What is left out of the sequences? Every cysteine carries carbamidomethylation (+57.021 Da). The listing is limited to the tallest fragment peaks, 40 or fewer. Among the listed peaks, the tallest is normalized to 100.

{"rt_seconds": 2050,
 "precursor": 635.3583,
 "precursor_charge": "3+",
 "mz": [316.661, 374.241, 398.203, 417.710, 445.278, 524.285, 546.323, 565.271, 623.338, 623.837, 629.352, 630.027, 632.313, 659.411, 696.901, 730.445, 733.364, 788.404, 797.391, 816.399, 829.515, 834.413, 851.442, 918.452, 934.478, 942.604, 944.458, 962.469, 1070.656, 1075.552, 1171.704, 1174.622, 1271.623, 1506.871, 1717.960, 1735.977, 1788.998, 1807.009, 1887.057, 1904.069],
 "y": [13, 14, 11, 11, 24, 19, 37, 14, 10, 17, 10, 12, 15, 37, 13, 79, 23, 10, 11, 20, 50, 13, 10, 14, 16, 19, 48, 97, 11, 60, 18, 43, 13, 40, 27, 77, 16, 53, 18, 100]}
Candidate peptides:
#1 PAGATPHTTQIVALTAGAVK [very strong]
Elemental formula: C84H142N24O26
Theoretical neutral mass: 1903.0527 Da
Mass error: +0.2 ppm
Bond coverage: 13 of 19
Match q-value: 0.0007
From protein: Aminoacyl-histidine dipeptidase (CCNA_03127, A0A0H3CE08)
Organism: Caulobacter vibrioides
Residues whose order the peaks leave open: G3-T5, P6-H7, G17-K20
Annotated peaks: y_4 374.241, y_5 +A 445.278, y_6 +T 546.323, y_7 +L 659.411, y_8 +A 730.445, y_9 +V 829.515, y_10 +I 942.604, y_11 +Q 1070.656, y_12 +T 1171.704, y_15 +PHT 1506.871, y_18 +GAT 1735.977, y_19 +A 1807.009, b_5 398.203, b_7 +PH 632.313, b_7²⁺ 316.661, b_8 +T 733.364, b_9 +T 834.413, b_9²⁺ 417.710, b_10 +Q 962.469, b_11 +I 1075.552, b_12 +V 1174.622, b_13²⁺ +A 623.338, y_14-NH3²⁺ 696.901, y_18-H2O 1717.960, y_19-H2O 1788.998, b_9-H2O 816.399, b_10-H2O 944.458, a_10 934.478, precursor-H2O³⁺ 629.352, precursor 1904.069, int. PHTTQ 565.271

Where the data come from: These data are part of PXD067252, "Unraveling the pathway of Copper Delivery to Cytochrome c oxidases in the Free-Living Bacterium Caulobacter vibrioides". The origin of the sample is Caulobacter vibrioides NA1000. Conditions of this sample: strain: NA1000; material: whole cells. Proteins were proteolysed with trypsin. Spectra were acquired on timsTOF Pro.